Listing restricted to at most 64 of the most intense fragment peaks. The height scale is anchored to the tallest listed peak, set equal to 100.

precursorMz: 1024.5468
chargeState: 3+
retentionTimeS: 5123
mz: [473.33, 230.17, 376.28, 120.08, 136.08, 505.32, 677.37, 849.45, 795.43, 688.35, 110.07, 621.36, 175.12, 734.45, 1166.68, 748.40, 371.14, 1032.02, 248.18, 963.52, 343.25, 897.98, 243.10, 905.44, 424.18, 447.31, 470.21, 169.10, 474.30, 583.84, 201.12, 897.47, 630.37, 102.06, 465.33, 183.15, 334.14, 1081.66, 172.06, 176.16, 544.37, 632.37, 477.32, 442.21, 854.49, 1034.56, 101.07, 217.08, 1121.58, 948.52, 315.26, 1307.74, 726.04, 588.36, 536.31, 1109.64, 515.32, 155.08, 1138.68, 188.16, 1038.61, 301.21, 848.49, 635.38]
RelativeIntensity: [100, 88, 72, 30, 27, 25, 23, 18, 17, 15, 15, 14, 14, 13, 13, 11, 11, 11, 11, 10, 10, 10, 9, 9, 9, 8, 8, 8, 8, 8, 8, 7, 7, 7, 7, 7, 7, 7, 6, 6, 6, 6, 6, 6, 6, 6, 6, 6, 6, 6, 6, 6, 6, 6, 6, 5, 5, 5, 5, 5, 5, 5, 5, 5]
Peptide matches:
- [TMT6plex]-ERIPEALAGPPNDFGLFLSDDDPK[TMT6plex]: firm, 99%
Molecular formula: C133[13C]8H217N31[15N]2O43
Theoretical neutral mass: 3070.6017 Da
Share of listed intensity explained: 49%
Backbone bonds with an ion: 12 of 23
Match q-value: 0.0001
From protein: Talin-1 (Tln1, P26039)
Position in protein: 34-57
Organism: Mus musculus
Order not fixed by the main ion series: E1-R2, I3-E5, A6-L7, P11-D13, F14-G15, L16-L18, S19-D21
Explained peaks:
imm. E: 102.06
imm. F: 120.08
whole tag: 230.17
y(1): 376.28
internal-PPND: 424.18
y(2): 473.33
b(2): 515.32
b(9)^2: 583.84
y(3): 588.36
b(10)^2: 632.37
b(13)^2: 795.43
b(5): 854.49
b(15)^2: 897.47
y(6): 905.44
b(7): 1038.61
a(8): 1081.66
b(8): 1109.64
a(9): 1138.68
b(9): 1166.68

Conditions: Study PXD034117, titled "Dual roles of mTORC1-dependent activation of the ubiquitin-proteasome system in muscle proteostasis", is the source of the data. Sample: Mus musculus. Sample details: material: skeletal muscle. For digestion, trypsin was used. Measurements were performed with Q Exactive HF as the instrument.